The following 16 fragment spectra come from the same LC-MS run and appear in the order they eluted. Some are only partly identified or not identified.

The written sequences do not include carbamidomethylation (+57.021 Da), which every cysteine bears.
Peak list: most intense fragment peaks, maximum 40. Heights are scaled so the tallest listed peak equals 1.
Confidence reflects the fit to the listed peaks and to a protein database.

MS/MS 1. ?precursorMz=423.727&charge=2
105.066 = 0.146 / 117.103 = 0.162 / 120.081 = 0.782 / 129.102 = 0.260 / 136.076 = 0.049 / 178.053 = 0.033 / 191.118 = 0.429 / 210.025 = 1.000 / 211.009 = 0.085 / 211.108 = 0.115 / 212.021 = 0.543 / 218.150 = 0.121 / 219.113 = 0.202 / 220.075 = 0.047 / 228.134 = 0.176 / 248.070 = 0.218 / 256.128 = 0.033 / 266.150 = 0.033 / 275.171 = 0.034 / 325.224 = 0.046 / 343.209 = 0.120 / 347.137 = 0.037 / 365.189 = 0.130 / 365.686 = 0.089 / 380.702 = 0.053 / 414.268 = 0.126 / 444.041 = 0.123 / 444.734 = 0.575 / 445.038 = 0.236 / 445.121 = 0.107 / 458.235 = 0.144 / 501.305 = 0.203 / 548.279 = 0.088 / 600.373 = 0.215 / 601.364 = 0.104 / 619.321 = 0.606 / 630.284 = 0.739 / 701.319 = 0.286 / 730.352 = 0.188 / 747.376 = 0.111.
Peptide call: VQASWQK
Confidence: strong
Bond coverage: 4 of 6
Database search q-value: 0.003
Specificity: one end was not made by the enzyme
Ions assigned:
  619.321 y5
  129.102 y1-H2O
  730.352 y6-NH3
  228.134 b2
  365.189 y6-H2O++
  211.108 b2-NH3
  747.376 y6
  365.686 y6-NH3++
  548.279 y4
  275.171 y2

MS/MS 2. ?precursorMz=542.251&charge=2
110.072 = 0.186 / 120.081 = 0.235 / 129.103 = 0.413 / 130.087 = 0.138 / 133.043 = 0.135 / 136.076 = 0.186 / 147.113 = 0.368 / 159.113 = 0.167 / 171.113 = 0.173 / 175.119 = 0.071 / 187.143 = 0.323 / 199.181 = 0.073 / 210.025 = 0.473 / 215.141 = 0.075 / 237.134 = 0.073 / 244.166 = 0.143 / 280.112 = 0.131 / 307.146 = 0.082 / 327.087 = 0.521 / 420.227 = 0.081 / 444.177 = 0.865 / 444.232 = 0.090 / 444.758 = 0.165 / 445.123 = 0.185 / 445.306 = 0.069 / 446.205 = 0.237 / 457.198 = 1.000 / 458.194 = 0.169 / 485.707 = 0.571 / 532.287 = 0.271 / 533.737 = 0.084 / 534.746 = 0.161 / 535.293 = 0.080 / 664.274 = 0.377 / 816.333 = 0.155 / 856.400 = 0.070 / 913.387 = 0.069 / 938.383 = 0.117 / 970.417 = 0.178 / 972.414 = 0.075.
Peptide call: LGPGMADICK + a sodium ion in place of a proton (+21.982 Da) (site open)
Confidence: strong
Ions assigned:
  457.198 y8++
  485.707 y9++
  129.103 y1-H2O
  664.274 b7
  147.113 y1
  970.417 y9
  171.113 b2
  816.333 y7
  130.087 y1-NH3
  133.043 imm C(cam)
  533.737 parent-NH3++
  307.146 y2
  420.227 y3
  913.387 y8

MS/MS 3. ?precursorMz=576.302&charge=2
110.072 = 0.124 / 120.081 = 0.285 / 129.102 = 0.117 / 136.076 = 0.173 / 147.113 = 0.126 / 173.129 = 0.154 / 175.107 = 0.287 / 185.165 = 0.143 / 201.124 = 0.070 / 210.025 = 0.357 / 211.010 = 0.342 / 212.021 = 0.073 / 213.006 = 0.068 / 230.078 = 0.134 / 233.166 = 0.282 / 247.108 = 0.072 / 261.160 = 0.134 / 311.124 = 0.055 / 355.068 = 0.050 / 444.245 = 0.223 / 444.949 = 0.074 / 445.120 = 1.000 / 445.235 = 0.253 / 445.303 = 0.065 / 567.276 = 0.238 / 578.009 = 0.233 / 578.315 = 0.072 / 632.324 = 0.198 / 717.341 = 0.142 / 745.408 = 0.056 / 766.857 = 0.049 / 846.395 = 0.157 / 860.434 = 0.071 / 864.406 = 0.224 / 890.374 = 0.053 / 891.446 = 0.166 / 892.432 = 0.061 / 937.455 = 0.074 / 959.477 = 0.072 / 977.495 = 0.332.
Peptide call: FISDKDASIVG
Confidence: weak
Ions assigned:
  977.495 b9
  175.107 y2
  120.081 imm F
  233.166 a2
  864.406 b8
  444.245 ISDK internal
  891.446 y9
  846.395 b8-H2O
  261.160 b2
  959.477 b9-H2O

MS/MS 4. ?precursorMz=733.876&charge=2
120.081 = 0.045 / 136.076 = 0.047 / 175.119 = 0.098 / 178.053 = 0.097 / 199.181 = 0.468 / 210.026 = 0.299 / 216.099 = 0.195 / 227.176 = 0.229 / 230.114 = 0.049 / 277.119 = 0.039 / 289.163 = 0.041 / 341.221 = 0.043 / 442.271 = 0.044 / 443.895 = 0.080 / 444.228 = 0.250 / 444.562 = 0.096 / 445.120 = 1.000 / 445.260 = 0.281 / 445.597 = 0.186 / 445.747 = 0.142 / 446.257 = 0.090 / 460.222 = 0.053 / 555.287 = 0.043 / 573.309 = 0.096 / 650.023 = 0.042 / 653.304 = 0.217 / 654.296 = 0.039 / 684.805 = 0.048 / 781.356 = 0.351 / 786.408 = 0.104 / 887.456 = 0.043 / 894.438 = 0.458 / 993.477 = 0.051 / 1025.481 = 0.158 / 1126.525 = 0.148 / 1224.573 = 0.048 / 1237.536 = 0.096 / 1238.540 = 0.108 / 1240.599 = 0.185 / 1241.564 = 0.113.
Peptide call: LLNTMIQSNYNR
Confidence: very strong
Bond coverage: 8 of 11
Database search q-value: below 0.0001
Specificity: one end was not made by the enzyme
Ions assigned:
  199.181 a2
  894.438 y7
  781.356 y6
  227.176 b2
  653.304 y5
  1025.481 y8
  1126.525 y9
  175.119 y1
  573.309 b5
  460.222 LNTM internal
  136.076 imm Y
  442.271 b4
  341.221 b3
  555.287 b5-H2O
  289.163 y2

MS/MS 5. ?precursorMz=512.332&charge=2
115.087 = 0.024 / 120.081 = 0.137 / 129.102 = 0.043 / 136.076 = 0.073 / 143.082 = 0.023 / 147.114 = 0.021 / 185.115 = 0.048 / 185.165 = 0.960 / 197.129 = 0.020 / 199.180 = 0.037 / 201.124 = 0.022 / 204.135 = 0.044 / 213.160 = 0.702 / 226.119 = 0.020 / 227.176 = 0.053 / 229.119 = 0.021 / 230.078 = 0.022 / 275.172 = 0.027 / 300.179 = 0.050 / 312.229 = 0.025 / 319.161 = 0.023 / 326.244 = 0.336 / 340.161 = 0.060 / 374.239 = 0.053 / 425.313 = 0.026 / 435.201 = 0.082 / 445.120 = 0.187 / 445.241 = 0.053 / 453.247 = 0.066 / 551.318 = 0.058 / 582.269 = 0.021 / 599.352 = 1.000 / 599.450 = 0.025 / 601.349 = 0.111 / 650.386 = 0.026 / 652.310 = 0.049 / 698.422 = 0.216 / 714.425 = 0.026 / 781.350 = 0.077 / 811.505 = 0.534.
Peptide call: VILVPQNLK
Confidence: very strong
Bond coverage: 5 of 8
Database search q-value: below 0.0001
Specificity: one end was not made by the enzyme
Ions assigned:
  599.352 y5
  185.165 a2
  213.160 b2
  811.505 y7
  326.244 b3
  698.422 y6
  453.247 PQNL internal
  340.161 PQN internal
  227.176 IL internal
  374.239 y3
  300.179 y5++
  129.102 y1-H2O
  199.180 IL-CO internal
  425.313 b4
  147.114 y1
  197.129 VP internal
  226.119 PQ internal

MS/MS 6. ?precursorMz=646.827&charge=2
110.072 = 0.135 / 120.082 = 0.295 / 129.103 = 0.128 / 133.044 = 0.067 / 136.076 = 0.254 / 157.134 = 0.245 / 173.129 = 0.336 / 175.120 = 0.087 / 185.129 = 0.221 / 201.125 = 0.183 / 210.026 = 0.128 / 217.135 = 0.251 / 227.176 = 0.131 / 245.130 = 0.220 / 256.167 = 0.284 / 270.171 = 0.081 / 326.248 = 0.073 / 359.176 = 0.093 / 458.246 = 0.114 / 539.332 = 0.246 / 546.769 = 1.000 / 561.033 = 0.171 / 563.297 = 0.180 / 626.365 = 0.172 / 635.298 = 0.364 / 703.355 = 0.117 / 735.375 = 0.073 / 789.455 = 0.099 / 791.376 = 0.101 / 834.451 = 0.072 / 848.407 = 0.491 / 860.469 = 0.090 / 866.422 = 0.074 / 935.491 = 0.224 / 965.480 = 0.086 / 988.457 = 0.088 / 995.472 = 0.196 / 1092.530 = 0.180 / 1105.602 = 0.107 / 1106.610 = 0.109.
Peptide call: SLPFGGVGASGMGR
Confidence: strong
Bond coverage: 6 of 13
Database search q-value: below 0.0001
Specificity: one end was not made by the enzyme
Ions assigned:
  546.769 y12++
  848.407 y10
  635.298 y7
  173.129 a2
  120.082 imm F
  217.135 PF-CO internal
  245.130 PF internal
  995.472 y11
  201.125 b2
  1092.530 y12
  791.376 y9
  359.176 y8-NH3++
  175.120 y1

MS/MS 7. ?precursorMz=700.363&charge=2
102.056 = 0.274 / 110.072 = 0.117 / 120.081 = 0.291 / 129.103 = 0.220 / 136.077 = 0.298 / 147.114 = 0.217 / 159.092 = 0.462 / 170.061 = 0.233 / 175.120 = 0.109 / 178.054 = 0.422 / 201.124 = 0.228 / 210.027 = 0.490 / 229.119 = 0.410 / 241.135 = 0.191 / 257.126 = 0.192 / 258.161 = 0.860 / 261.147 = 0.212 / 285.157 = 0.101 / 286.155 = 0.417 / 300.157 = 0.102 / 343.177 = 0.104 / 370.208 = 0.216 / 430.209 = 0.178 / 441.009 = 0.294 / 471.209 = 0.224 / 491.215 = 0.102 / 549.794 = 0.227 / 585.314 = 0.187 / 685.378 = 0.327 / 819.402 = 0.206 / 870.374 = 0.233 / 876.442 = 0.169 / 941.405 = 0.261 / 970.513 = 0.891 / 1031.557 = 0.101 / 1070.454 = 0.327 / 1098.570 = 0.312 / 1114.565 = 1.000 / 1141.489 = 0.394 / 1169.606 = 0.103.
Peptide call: WVGSPSTPAGWVR
Confidence: moderate
Ions assigned:
  1114.565 y11
  970.513 y9
  258.161 a2
  159.092 imm W
  286.155 b2
  685.378 y6
  430.209 b4
  175.120 y1
  343.177 b3

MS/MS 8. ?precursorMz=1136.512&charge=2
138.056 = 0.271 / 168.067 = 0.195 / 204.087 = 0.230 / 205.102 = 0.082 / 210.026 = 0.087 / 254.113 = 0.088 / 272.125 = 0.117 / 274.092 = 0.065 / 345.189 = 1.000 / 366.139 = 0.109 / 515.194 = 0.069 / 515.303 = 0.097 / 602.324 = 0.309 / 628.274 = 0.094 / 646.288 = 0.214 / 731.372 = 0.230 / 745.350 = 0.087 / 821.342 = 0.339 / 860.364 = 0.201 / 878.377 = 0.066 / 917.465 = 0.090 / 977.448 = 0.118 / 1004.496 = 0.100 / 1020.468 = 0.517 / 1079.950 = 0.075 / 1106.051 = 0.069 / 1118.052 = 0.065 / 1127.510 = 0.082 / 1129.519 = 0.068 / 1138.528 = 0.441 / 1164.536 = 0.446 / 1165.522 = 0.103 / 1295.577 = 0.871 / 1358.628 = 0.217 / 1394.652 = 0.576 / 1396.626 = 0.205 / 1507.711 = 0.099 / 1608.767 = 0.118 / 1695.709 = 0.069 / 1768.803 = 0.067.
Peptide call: TMP[+15.9949]SACTLVMCSSVESGLP[+15.9949]GR
Confidence: weak
Alternative assignments: TM[+15.9949]PSACTLVMCSSVESGLP[+15.9949]GR (very weak)
The doubt is over which residue is modified.
Ions assigned (best match):
  345.189 y3
  1295.577 y12
  1394.652 y13
  1020.468 y19++
  1164.536 y11
  602.324 y6
  731.372 y7
  646.288 P[+15.9949]SACTL internal
  860.364 b8-H2O
  977.448 b9
  1608.767 y15
  272.125 P[+15.9949]SA internal
  1004.496 y10
  1507.711 y14
  515.303 y5
  917.465 y9
  254.113 P[+15.9949]SA-H2O internal
  745.350 y14-H2O++
  1127.510 parent-H2O++
  205.102 a2
  1768.803 y16
  878.377 b8

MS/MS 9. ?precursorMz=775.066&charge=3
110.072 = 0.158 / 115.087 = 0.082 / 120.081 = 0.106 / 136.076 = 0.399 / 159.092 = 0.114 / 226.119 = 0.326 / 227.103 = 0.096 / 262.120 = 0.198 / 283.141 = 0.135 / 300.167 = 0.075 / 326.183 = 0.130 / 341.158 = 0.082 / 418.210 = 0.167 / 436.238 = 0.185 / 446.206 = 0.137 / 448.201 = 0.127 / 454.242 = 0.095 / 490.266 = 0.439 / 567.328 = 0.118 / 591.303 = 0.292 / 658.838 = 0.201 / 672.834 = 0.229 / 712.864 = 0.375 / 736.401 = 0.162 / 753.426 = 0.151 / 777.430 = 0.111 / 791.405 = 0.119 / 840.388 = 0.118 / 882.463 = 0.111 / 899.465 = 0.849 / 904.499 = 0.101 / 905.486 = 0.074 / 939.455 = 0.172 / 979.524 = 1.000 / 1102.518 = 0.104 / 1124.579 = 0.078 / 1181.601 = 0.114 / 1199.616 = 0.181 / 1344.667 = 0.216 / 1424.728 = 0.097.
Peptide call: HKLDELYPQGYPESVIQHLG
Confidence: very strong
Bond coverage: 10 of 19
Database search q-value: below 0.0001
Specificity: one end was not made by the enzyme
Ions assigned:
  979.524 y9
  899.465 b7
  490.266 y9++
  136.076 imm Y
  712.864 y13++
  226.119 PQ internal
  591.303 b10++
  672.834 b11++
  1344.667 b11
  1199.616 y11
  736.401 b6
  110.072 imm H
  753.426 y7
  446.206 YPQG internal
  283.141 PQG internal
  326.183 y3
  567.328 y5
  1181.601 b10
  882.463 y8
  1424.728 y13
  227.103 PE internal
  454.242 y4
  1124.579 b9

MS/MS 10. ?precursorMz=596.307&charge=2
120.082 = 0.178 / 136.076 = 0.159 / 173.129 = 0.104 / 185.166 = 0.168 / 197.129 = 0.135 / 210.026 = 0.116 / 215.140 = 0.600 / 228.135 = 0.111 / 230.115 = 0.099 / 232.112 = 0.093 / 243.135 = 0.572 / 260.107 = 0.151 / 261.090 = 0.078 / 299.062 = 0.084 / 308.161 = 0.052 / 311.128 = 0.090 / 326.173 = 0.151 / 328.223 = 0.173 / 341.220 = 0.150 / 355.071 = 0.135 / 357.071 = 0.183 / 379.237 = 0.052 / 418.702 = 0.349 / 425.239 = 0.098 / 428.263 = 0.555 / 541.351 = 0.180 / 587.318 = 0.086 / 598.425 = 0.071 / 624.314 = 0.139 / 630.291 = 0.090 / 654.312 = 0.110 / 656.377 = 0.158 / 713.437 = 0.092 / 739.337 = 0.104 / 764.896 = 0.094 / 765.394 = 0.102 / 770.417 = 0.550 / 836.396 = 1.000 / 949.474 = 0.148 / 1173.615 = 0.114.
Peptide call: EIIPDGWFSK
Confidence: moderate
Ions assigned:
  836.396 y7
  215.140 a2
  243.135 b2
  418.702 y7++
  120.082 imm F
  328.223 a3
  326.173 IPD internal
  949.474 y8
  624.314 y5
  739.337 y6

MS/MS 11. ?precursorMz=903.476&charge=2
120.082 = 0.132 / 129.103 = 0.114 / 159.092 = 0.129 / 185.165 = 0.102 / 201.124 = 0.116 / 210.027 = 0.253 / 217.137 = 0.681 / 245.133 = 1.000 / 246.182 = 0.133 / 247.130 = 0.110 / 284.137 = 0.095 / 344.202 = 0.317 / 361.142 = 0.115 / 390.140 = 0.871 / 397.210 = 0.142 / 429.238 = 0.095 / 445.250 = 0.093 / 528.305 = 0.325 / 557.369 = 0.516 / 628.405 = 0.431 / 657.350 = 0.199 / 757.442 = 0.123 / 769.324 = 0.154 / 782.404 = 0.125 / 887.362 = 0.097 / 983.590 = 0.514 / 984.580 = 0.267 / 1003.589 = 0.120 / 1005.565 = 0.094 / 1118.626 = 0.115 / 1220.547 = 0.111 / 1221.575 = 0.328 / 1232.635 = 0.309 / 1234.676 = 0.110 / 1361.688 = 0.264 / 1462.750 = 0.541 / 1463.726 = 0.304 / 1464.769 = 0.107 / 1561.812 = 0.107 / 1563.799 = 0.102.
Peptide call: MLVTEDNVFEAPTIVK
Confidence: very strong
Bond coverage: 8 of 15
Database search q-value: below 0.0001
Specificity: one end was not made by the enzyme
Ions assigned:
  245.133 b2
  217.137 a2
  1462.750 y13
  557.369 y5
  628.405 y6
  344.202 b3
  246.182 y2
  120.082 imm F
  757.442 y7
  1003.589 y9
  201.124 VT internal
  129.103 y1-H2O
  1561.812 y14
  445.250 b4

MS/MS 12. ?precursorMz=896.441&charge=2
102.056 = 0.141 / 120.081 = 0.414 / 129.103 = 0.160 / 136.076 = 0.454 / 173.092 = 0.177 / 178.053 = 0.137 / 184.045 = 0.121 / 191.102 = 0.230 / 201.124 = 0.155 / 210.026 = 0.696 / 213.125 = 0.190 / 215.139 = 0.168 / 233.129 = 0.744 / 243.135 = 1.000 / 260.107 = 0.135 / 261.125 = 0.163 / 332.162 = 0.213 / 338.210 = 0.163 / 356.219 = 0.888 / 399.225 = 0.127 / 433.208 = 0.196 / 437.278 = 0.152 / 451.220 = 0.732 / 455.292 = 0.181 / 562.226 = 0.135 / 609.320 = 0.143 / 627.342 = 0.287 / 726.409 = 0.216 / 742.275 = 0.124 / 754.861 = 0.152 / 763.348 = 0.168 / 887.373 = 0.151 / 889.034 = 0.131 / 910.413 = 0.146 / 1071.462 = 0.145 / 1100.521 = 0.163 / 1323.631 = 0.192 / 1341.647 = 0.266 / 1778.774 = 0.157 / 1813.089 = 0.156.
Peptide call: EILVGDVGQTVDDPYAT
Confidence: strong
Bond coverage: 7 of 16
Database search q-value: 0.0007
Specificity: one end was not made by the enzyme
Ions assigned:
  243.135 b2
  356.219 b3
  233.129 PY-CO internal
  451.220 y4
  136.076 imm Y
  627.342 b6
  1341.647 b13
  191.102 y2
  726.409 b7
  332.162 PYA internal
  433.208 y4-H2O
  1323.631 b13-H2O
  455.292 b4
  173.092 y2-H2O
  215.139 a2
  261.125 PY internal
  338.210 b3-H2O
  201.124 TV internal
  437.278 b4-H2O
  609.320 b6-H2O
  102.056 a1

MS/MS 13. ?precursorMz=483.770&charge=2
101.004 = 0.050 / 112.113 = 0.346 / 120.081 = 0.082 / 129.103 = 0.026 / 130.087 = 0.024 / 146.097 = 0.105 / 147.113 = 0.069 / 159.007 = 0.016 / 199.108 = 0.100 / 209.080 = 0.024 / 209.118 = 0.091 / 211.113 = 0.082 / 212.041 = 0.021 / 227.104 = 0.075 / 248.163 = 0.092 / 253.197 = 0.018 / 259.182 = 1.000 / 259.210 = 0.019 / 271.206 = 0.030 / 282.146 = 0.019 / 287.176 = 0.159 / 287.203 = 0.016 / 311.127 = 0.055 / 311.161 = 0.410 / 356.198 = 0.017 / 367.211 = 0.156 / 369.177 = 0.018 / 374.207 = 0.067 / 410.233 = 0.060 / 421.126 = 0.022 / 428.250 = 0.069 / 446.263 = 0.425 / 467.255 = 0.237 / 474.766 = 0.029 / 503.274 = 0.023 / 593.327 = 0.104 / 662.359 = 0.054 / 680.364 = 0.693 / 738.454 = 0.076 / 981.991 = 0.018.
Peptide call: KASSFLGEK
Confidence: moderate
Ions assigned:
  259.182 a3
  680.364 y6
  446.263 y4
  287.176 b3
  593.327 y5
  120.081 imm F
  147.113 y1
  428.250 y4-H2O
  374.207 b4
  662.359 y6-H2O
  474.766 parent-H2O++
  129.103 y1-H2O
  130.087 y1-NH3
  356.198 b4-H2O

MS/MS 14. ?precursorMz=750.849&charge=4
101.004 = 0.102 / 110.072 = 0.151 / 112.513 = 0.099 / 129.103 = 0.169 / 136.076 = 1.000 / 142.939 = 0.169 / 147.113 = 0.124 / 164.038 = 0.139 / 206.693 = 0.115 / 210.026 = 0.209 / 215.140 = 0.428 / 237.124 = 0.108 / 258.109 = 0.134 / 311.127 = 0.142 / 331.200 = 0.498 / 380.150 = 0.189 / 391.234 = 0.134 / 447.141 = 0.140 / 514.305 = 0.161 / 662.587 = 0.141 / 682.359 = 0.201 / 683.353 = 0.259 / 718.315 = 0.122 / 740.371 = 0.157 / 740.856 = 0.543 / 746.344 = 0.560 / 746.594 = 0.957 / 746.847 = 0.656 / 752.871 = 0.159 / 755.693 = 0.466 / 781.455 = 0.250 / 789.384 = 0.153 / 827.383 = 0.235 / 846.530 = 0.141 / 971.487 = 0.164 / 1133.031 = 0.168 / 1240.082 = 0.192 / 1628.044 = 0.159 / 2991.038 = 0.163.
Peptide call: QETYDVYCYVDHLDGDVFHLTVPSK
Confidence: strong
Bond coverage: 8 of 24
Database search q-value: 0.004
Specificity: one end was not made by the enzyme
Ions assigned:
  136.076 imm Y
  746.594 parent-NH3++++
  746.847 parent-NH3++++ isotope
  746.344 parent-H2O++++
  331.200 y3
  755.693 y19+++
  215.140 LT internal
  781.455 y7
  1240.082 y21++
  129.103 y1-H2O
  1133.031 y19++
  971.487 y17++
  514.305 y9++
  110.072 imm H
  258.109 b2
  391.234 y7++
  147.113 y1
  718.315 b6-H2O

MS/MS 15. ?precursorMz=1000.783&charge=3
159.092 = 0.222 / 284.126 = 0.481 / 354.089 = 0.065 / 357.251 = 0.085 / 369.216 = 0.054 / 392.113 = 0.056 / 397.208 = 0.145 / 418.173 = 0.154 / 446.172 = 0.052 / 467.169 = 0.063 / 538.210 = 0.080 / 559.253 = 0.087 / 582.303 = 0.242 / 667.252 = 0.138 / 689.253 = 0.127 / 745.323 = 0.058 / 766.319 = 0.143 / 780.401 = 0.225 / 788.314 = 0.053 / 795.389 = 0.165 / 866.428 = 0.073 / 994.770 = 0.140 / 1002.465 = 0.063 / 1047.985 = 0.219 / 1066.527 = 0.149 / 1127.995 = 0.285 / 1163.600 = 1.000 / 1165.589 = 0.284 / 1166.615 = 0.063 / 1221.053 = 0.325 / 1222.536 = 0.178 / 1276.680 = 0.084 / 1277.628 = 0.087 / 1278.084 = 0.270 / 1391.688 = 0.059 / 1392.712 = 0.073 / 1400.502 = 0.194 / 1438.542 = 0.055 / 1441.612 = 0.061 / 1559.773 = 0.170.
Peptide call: SDGWLWCGTTTDYDTDKLFGYCPLK at M+1
Confidence: weak
Ions assigned:
  1221.053 y20++
  1127.995 y19++
  159.092 imm W
  1047.985 y18++
  418.173 a4
  994.770 parent-NH3+++
  559.253 b5
  357.251 y3
  745.323 b6
  446.172 b4

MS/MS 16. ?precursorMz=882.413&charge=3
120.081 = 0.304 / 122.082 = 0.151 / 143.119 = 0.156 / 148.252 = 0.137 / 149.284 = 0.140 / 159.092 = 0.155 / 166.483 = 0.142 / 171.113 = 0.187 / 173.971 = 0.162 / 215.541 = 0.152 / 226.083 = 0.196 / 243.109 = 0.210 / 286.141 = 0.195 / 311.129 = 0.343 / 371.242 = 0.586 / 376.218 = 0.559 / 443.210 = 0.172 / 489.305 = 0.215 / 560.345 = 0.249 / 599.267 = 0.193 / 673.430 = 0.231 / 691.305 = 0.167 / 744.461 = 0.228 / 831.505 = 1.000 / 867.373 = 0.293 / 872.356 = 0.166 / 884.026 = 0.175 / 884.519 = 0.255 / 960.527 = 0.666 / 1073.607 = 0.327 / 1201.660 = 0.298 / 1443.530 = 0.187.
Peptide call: QGACGSCWTFSTTGALESAIAIATGK
Confidence: strong
Bond coverage: 9 of 25
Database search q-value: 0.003
Specificity: one end was not made by the enzyme
Ions assigned:
  831.505 y9
  960.527 y10
  376.218 y4
  1073.607 y11
  120.081 imm F
  1201.660 y13
  560.345 y6
  673.430 y7
  744.461 y8
  489.305 y5
  159.092 imm W

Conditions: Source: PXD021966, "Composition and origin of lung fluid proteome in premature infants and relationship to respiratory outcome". Origin (species): Homo sapiens. Global proteomics of tracheal aspirate and plasma from intubated extremely premature infants with lung injury, to find the composition and origin of lung fluid proteins and candidate biomarkers of later respiratory outcome. This deposit contains tracheal aspirate and plasma runs from different infants. The sample: material: tracheal aspirate; clinical group: intubated premature infant with lung injury. Digestion: trypsin. Recorded with HCD fragmentation (instrument: Q Exactive).